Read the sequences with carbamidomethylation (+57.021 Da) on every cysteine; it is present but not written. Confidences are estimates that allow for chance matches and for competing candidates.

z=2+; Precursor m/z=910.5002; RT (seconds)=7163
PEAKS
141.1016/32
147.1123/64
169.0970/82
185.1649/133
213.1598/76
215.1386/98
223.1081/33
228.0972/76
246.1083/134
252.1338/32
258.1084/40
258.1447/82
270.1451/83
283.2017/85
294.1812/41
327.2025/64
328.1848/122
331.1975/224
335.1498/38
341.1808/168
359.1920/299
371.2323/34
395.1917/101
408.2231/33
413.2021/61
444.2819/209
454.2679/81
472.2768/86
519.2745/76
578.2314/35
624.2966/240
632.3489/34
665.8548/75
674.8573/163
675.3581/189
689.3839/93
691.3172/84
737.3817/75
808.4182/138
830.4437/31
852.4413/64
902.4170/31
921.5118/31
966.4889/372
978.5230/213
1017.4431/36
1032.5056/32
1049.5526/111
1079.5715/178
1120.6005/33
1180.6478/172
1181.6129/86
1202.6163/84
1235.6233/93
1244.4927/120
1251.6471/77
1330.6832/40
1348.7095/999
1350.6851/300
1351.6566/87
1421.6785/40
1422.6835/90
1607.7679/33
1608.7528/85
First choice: ITSGLPATLGGYGISDAVK (prob. 90%)
Mods: none; Elemental formula: C81H134N20O27; Calculated monoisotopic mass: 1818.9727 Da; Precursor mass error: +7.2 ppm; Backbone bonds with an ion: 10 of 18; Stretches of unproven order: I1-T2, S3-G4, A7-T8, G13-I14, S15-V18
Peak identities:
1348.7095 y14
966.4889 y10
359.1920 b4
331.1975 a4
444.2819 a5
675.3581 y14++ 13C
1079.5715 y11
341.1808 b4-H2O
674.8573 y14++
246.1083 internal TSG
215.1386 b2
689.3839 y7
472.2768 b5
270.1451 internal PAT
258.1447 internal SGL
169.0970 internal PA
454.2679 b5-H2O
1251.6471 y13
228.0972 internal TSG-H2O
519.2745 y5
665.8548 y14-H2O++
852.4413 y8
147.1123 y1
1330.6832 y14-H2O
252.1338 internal PAT-H2O
141.1016 internal PA-CO
Probable co-eluting peptide: IVNAADDAAGLAISENFK, 2+, precursor 909.97. Ions: b2 213.1598, y2 294.1812, b3 327.2025, y3 408.2231, y5 624.2966, y6 737.3817, y7 808.4182, y9 978.5230, y11 1120.6005, y12 1235.6233

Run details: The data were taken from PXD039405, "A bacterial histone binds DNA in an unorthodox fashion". Sample details: organism: Bdellovibrio bacteriovorus; material: cells; extract: whole cell extract; method: Q Exactive, HCD, 120 min gradient. For digestion, trypsin was used. Fragmented using HCD.